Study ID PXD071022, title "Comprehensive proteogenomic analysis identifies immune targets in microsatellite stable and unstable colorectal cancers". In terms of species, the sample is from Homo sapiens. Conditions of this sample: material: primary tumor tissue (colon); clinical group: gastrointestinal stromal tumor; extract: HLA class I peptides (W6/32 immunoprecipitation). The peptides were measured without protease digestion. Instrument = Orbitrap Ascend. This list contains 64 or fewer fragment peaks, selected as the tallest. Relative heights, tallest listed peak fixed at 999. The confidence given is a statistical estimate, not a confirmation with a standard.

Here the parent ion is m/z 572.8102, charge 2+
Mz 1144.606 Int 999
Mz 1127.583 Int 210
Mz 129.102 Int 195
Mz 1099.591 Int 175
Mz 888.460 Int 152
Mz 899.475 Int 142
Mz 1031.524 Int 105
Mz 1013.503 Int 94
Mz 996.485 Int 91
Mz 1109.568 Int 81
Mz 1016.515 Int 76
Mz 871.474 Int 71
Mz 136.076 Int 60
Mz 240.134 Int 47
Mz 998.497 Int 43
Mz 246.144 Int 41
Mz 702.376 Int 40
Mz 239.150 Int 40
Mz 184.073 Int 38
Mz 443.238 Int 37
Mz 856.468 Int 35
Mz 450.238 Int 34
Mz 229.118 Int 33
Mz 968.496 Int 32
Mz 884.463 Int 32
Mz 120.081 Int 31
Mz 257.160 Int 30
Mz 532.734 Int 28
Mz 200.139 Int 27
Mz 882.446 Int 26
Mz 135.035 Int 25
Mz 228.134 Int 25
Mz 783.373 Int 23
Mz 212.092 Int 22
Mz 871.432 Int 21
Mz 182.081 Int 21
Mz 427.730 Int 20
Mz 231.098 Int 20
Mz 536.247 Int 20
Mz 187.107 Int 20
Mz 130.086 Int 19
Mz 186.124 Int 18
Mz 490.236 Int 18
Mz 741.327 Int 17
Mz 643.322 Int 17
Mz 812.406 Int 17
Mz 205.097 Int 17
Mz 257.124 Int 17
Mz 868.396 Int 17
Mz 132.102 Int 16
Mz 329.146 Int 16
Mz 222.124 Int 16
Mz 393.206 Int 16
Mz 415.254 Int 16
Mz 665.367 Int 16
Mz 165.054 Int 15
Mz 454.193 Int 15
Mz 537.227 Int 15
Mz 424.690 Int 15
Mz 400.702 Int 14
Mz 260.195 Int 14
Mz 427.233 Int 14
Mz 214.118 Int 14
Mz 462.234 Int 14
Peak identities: y1 132.10 | y2-H2O 228.13 | y2-NH3 229.12 | b2-H2O 239.15 | b2-NH3 240.13 | y2 246.14 | b2 257.16 | int(DNV) 329.15 | b6++ 400.70 | b3 443.24 | b7++ 450.24 | y6 702.38 | b6-NH3 783.37 | y7-NH3 871.43 | a7 871.47 | b7-NH3 882.45 | y7 888.46 | b7 899.48 | b8-NH3 996.49 | y8-H2O 998.50 | b8 1013.50 | y8 1016.52 | precursor 1144.61
Assignment: KQWKDNVNL, firm, 99%
Elemental formula: C51H81N15O15
Calculated mass: 1143.6037 Da
Mass error: +1.9 ppm
Explained intensity: 58%
Cleavages seen: 6 of 8
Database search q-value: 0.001
Protein match: Phosphatidylinositol 4-kinase alpha (PI4KA, P42356)
Species: Homo sapiens
Residues the ladder does not order: K4-N6